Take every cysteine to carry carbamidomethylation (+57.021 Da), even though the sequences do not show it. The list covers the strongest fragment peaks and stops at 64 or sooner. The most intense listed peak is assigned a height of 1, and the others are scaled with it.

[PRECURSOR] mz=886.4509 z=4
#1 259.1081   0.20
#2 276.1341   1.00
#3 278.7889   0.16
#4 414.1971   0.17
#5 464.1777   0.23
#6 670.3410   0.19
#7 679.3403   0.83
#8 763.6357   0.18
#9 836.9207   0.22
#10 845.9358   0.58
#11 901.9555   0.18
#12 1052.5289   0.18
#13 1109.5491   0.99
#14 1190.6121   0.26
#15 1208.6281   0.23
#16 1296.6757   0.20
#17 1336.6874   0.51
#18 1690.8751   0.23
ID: FQYGNEIVNVFADKVQPGSLGAVGFDDEGIKTK, 60%
Ions assigned: 259.1081: b2-NH3, 276.1341: b2, 414.1971: int GNEI, 464.1777: int YGNE, 836.9207: y17-H2O++, 845.9358: y17++, 1052.5289: y9, 1109.5491: y10, 1190.6121: y11-H2O, 1208.6281: y11, 1296.6757: y25++, 1336.6874: y13, 1690.8751: y17

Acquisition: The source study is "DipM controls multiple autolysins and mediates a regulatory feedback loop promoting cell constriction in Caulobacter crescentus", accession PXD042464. The sample analysed here came from Caulobacter vibrioides. Recorded for this sample: strain: NA1000 derivative; material: cells; extract: anti-FLAG co-immunoprecipitation after formaldehyde crosslinking. Proteolysis: trypsin. Spectra from Q Exactive Plus, fragmentation method HCD.